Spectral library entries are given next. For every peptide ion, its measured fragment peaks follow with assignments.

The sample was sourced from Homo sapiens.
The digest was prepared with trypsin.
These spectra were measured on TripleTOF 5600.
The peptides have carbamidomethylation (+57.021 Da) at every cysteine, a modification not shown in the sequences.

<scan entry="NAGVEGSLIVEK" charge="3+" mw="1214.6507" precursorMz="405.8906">
<peaks>
<pt mass="488.310" h="999" assignment="y4"/>
<pt mass="375.225" h="698" assignment="y3"/>
<pt mass="86.098" h="304" assignment="immonium L/I"/>
<pt mass="276.158" h="242" assignment="y2"/>
<pt mass="186.088" h="181" assignment="b2"/>
<pt mass="597.276" h="173"/>
<pt mass="258.145" h="173" assignment="y2-H2O"/>
<pt mass="375.239" h="172"/>
<pt mass="601.402" h="152"/>
<pt mass="338.184" h="148"/>
<pt mass="243.110" h="146" assignment="b3"/>
<pt mass="745.447" h="144" assignment="y7"/>
<pt mass="598.239" h="125" assignment="b7-NH3"/>
<pt mass="421.264" h="119"/>
<pt mass="710.353" h="119" assignment="b8-H2O"/>
<pt mass="601.386" h="109" assignment="y5"/>
<pt mass="421.242" h="108"/>
<pt mass="342.176" h="102" assignment="b4"/>
<pt mass="314.185" h="100" assignment="a4"/>
<pt mass="874.478" h="100" assignment="y8"/>
<pt mass="615.287" h="98"/>
<pt mass="856.485" h="98" assignment="y8-H2O"/>
<pt mass="615.265" h="96" assignment="b7"/>
<pt mass="499.217" h="90"/>
<pt mass="499.232" h="87"/>
<pt mass="511.216" h="85" assignment="b6-NH3"/>
<pt mass="399.891" h="83" assignment="precursor-H2O+++"/>
<pt mass="158.092" h="81" assignment="a2"/>
<pt mass="874.502" h="81"/>
<pt mass="745.414" h="79"/>
<pt mass="688.440" h="79"/>
<pt mass="597.421" h="79"/>
<pt mass="229.121" h="79" assignment="internal VE"/>
<pt mass="244.660" h="77" assignment="y4++"/>
<pt mass="488.280" h="75"/>
<pt mass="185.164" h="75"/>
<pt mass="471.226" h="75" assignment="b5"/>
<pt mass="597.254" h="73" assignment="b7-H2O"/>
<pt mass="597.402" h="70"/>
<pt mass="728.351" h="69" assignment="b8"/>
<pt mass="147.114" h="65" assignment="y1"/>
<pt mass="240.137" h="65"/>
<pt mass="201.122" h="58" assignment="internal SL"/>
<pt mass="342.189" h="56"/>
<pt mass="129.106" h="56"/>
<pt mass="601.365" h="56"/>
<pt mass="693.313" h="56"/>
<pt mass="308.168" h="50"/>
<pt mass="606.290" h="50"/>
<pt mass="728.378" h="50"/>
<pt mass="355.680" h="48"/>
<pt mass="559.336" h="48"/>
<pt mass="199.183" h="48"/>
<pt mass="213.163" h="48"/>
<pt mass="301.205" h="48" assignment="y5++"/>
<pt mass="711.329" h="46" assignment="b8-NH3"/>
<pt mass="173.131" h="46" assignment="internal SL-CO"/>
<pt mass="157.097" h="45" assignment="internal GV"/>
<pt mass="607.286" h="45"/>
<pt mass="587.277" h="44" assignment="a7"/>
<pt mass="136.077" h="43"/>
<pt mass="483.230" h="42"/>
<pt mass="186.124" h="42"/>
<pt mass="129.099" h="42"/>
</peaks>
</scan>
P(correct): 99%

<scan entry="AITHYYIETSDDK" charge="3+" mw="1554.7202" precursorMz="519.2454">
<peaks>
<pt mass="749.351" h="999" assignment="b6"/>
<pt mass="694.292" h="696" assignment="y6"/>
<pt mass="565.253" h="491" assignment="y5"/>
<pt mass="676.274" h="442" assignment="y6-H2O"/>
<pt mass="86.095" h="383" assignment="immonium L/I"/>
<pt mass="631.277" h="349"/>
<pt mass="862.459" h="303" assignment="b7"/>
<pt mass="262.140" h="278" assignment="y2"/>
<pt mass="597.270" h="267"/>
<pt mass="361.192" h="266"/>
<pt mass="456.261" h="259"/>
<pt mass="736.346" h="252"/>
<pt mass="807.366" h="252" assignment="y7"/>
<pt mass="839.426" h="252"/>
<pt mass="691.303" h="235"/>
<pt mass="586.304" h="230" assignment="b5"/>
<pt mass="718.295" h="228"/>
<pt mass="102.059" h="227"/>
<pt mass="565.233" h="227"/>
<pt mass="1133.516" h="227" assignment="y9"/>
<pt mass="778.380" h="215"/>
<pt mass="694.333" h="209"/>
<pt mass="120.080" h="204"/>
<pt mass="686.310" h="204" assignment="y11++"/>
<pt mass="694.255" h="204"/>
<pt mass="464.199" h="202" assignment="y4"/>
<pt mass="701.295" h="202"/>
<pt mass="402.189" h="197"/>
<pt mass="677.812" h="191"/>
<pt mass="474.271" h="184"/>
<pt mass="749.384" h="177"/>
<pt mass="239.114" h="158" assignment="internal TH"/>
<pt mass="629.976" h="158"/>
<pt mass="721.352" h="152"/>
<pt mass="157.135" h="151" assignment="a2"/>
<pt mass="233.168" h="151"/>
<pt mass="515.247" h="151"/>
<pt mass="586.266" h="151"/>
<pt mass="622.262" h="151"/>
<pt mass="625.334" h="151"/>
<pt mass="1134.495" h="151"/>
<pt mass="129.108" h="133"/>
<pt mass="171.111" h="133"/>
<pt mass="428.270" h="133"/>
<pt mass="991.490" h="127" assignment="b8"/>
<pt mass="189.089" h="126" assignment="y3++"/>
<pt mass="423.233" h="126" assignment="b4"/>
<pt mass="498.193" h="126"/>
<pt mass="686.281" h="126"/>
<pt mass="687.810" h="126"/>
<pt mass="1116.481" h="114" assignment="y9-NH3"/>
<pt mass="299.147" h="108"/>
<pt mass="343.172" h="108"/>
<pt mass="360.204" h="108"/>
<pt mass="658.300" h="108"/>
<pt mass="836.350" h="108"/>
<pt mass="327.142" h="102"/>
<pt mass="195.090" h="101"/>
<pt mass="226.125" h="101"/>
<pt mass="359.170" h="101"/>
</peaks>
</scan>
P(correct): 99%

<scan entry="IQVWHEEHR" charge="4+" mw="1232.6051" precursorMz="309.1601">
<peaks>
<pt mass="368.511" h="999"/>
<pt mass="354.166" h="563" assignment="y5++"/>
<pt mass="447.207" h="543" assignment="y6++"/>
<pt mass="368.178" h="478"/>
<pt mass="86.098" h="438" assignment="immonium L/I"/>
<pt mass="183.113" h="256"/>
<pt mass="552.263" h="250" assignment="y8-NH3++"/>
<pt mass="312.182" h="241" assignment="y2"/>
<pt mass="570.276" h="198"/>
<pt mass="374.182" h="187" assignment="y8+++"/>
<pt mass="552.244" h="176" assignment="y4-H2O"/>
<pt mass="570.249" h="165"/>
<pt mass="331.496" h="145" assignment="y7+++"/>
<pt mass="441.218" h="142" assignment="y3"/>
<pt mass="304.902" h="137" assignment="precursor-NH3++++"/>
<pt mass="159.092" h="134" assignment="immonium W"/>
<pt mass="438.691" h="127" assignment="y6-NH3++"/>
<pt mass="253.141" h="95"/>
<pt mass="707.334" h="93" assignment="y5"/>
<pt mass="496.738" h="89" assignment="y7++"/>
<pt mass="175.122" h="87" assignment="y1"/>
<pt mass="298.472" h="81" assignment="y6+++"/>
<pt mass="438.201" h="77" assignment="y6-H2O++"/>
<pt mass="324.147" h="74" assignment="internal WH"/>
<pt mass="110.071" h="68" assignment="immonium H"/>
<pt mass="506.255" h="68"/>
<pt mass="212.114" h="68"/>
<pt mass="348.200" h="66"/>
<pt mass="410.241" h="64"/>
<pt mass="374.525" h="63"/>
<pt mass="534.255" h="61"/>
<pt mass="404.732" h="61"/>
<pt mass="447.719" h="58"/>
<pt mass="663.284" h="58"/>
<pt mass="791.335" h="57"/>
<pt mass="221.115" h="56" assignment="y3++"/>
<pt mass="429.688" h="55"/>
<pt mass="267.111" h="49" assignment="internal HE"/>
<pt mass="552.772" h="48"/>
<pt mass="307.118" h="47"/>
<pt mass="304.678" h="46"/>
<pt mass="423.209" h="46" assignment="y3-H2O"/>
<pt mass="427.291" h="43"/>
<pt mass="501.314" h="43"/>
<pt mass="368.211" h="42"/>
<pt mass="296.154" h="40" assignment="internal WH-CO"/>
<pt mass="242.147" h="40" assignment="b2"/>
<pt mass="513.350" h="39"/>
<pt mass="285.642" h="37"/>
<pt mass="333.202" h="37"/>
<pt mass="362.507" h="37"/>
<pt mass="345.165" h="35" assignment="y5-H2O++"/>
<pt mass="612.408" h="34"/>
<pt mass="448.248" h="34"/>
<pt mass="200.145" h="34"/>
<pt mass="362.235" h="34"/>
<pt mass="187.089" h="34"/>
<pt mass="474.219" h="34"/>
<pt mass="311.146" h="33"/>
<pt mass="361.741" h="33"/>
</peaks>
</scan>
P(correct): 99%

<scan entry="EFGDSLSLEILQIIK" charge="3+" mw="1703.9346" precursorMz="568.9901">
<peaks>
<pt mass="727.516" h="999" assignment="y6"/>
<pt mass="86.096" h="714" assignment="immonium L/I"/>
<pt mass="857.556" h="545"/>
<pt mass="614.404" h="476"/>
<pt mass="199.179" h="454"/>
<pt mass="856.552" h="425" assignment="y7"/>
<pt mass="259.111" h="414" assignment="b2-H2O"/>
<pt mass="615.444" h="405"/>
<pt mass="260.197" h="373" assignment="y2"/>
<pt mass="231.113" h="372"/>
<pt mass="373.284" h="371" assignment="y3"/>
<pt mass="978.443" h="365" assignment="b9"/>
<pt mass="242.150" h="343"/>
<pt mass="518.190" h="330" assignment="b5-H2O"/>
<pt mass="969.636" h="301" assignment="y8"/>
<pt mass="501.348" h="248" assignment="y4"/>
<pt mass="728.501" h="248"/>
<pt mass="700.290" h="222"/>
<pt mass="102.053" h="218"/>
<pt mass="501.324" h="208"/>
<pt mass="500.181" h="207"/>
<pt mass="502.341" h="207"/>
<pt mass="431.157" h="206" assignment="b4-H2O"/>
<pt mass="659.341" h="206"/>
<pt mass="718.301" h="206" assignment="b7-H2O"/>
<pt mass="1057.723" h="178"/>
<pt mass="355.240" h="176"/>
<pt mass="683.285" h="176"/>
<pt mass="1245.711" h="176"/>
<pt mass="484.322" h="167" assignment="y4-NH3"/>
<pt mass="661.348" h="167"/>
<pt mass="260.103" h="166"/>
<pt mass="719.322" h="166"/>
<pt mass="173.121" h="165"/>
<pt mass="242.074" h="165"/>
<pt mass="856.604" h="165"/>
<pt mass="938.577" h="165"/>
<pt mass="615.372" h="136"/>
<pt mass="401.227" h="136"/>
<pt mass="338.211" h="135"/>
<pt mass="587.211" h="135"/>
<pt mass="687.454" h="135"/>
<pt mass="702.326" h="135"/>
<pt mass="597.370" h="125"/>
<pt mass="827.428" h="125"/>
<pt mass="350.670" h="125"/>
<pt mass="632.278" h="125"/>
<pt mass="312.153" h="124"/>
<pt mass="314.212" h="124"/>
<pt mass="330.170" h="124"/>
<pt mass="468.325" h="124"/>
<pt mass="838.549" h="124" assignment="y7-H2O"/>
<pt mass="849.414" h="124" assignment="b8"/>
<pt mass="1056.669" h="124" assignment="y9"/>
<pt mass="1072.623" h="124"/>
<pt mass="979.459" h="118"/>
<pt mass="969.704" h="105"/>
<pt mass="942.423" h="94"/>
<pt mass="1333.648" h="83"/>
</peaks>
</scan>
P(correct): 99%